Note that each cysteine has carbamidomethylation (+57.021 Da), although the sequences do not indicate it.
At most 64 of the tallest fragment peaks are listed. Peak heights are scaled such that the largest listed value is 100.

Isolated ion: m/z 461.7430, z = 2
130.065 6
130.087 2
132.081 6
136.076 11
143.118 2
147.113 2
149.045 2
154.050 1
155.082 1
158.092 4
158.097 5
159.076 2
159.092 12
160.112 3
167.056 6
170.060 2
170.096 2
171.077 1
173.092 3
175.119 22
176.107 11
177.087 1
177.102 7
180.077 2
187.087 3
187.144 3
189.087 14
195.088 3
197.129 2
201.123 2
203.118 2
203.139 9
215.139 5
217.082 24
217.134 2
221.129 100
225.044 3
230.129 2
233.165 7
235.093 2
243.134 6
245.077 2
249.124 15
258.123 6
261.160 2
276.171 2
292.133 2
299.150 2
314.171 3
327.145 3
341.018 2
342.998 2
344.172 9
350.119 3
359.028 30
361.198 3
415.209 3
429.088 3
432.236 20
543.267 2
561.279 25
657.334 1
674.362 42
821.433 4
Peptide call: TFLEAWR 99%
Mods: none
Formula: C44H63N11O11
Theoretical neutral mass: 921.4709 Da
Explained intensity: 60%
Bonds covered: 6 of 6
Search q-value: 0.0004
Precursor neutral mass: 921.471 Da
Residues the ladder does not order: none
Peaks accounted for:
130.065 6 none
130.087 2 none
132.081 6 none
136.076 11 none
143.118 2 none
147.113 2 none
149.045 2 none
154.050 1 none
155.082 1 none
158.092 4 y1-NH3
158.097 5 none
159.076 2 none
159.092 12 imm W
160.112 3 none
167.056 6 none
170.060 2 none
170.096 2 none
171.077 1 none
173.092 3 none
175.119 22 y1
176.107 11 none
177.087 1 none
177.102 7 none
180.077 2 none
187.087 3 none
187.144 3 none
189.087 14 none
195.088 3 none
197.129 2 none
201.123 2 none
203.118 2 none
203.139 9 none
215.139 5 internal-LE-CO
217.082 24 none
217.134 2 none
221.129 100 a2
225.044 3 none
230.129 2 internal-AW-CO
233.165 7 internal-FL-CO
235.093 2 none
243.134 6 internal-LE
245.077 2 none
249.124 15 b2
258.123 6 internal-AW
261.160 2 internal-FL
276.171 2 none
292.133 2 none
299.150 2 none
314.171 3 internal-LEA
327.145 3 none
341.018 2 none
342.998 2 none
344.172 9 y2-NH3
350.119 3 none
359.028 30 none
361.198 3 y2
415.209 3 y3-NH3
429.088 3 none
432.236 20 y3
543.267 2 y4-H2O
561.279 25 y4
657.334 1 y5-NH3
674.362 42 y5
821.433 4 y6

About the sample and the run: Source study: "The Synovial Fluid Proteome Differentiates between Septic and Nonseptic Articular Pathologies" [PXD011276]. Organism(s): Equus caballus. The sample: material: synovial fluid; health: healthy; collection: post mortem, abattoir; extract: ProteoMiner low-abundance protein enrichment, on-bead tryptic digest. Digestion of the proteins employed trypsin. Data acquired on Q Exactive.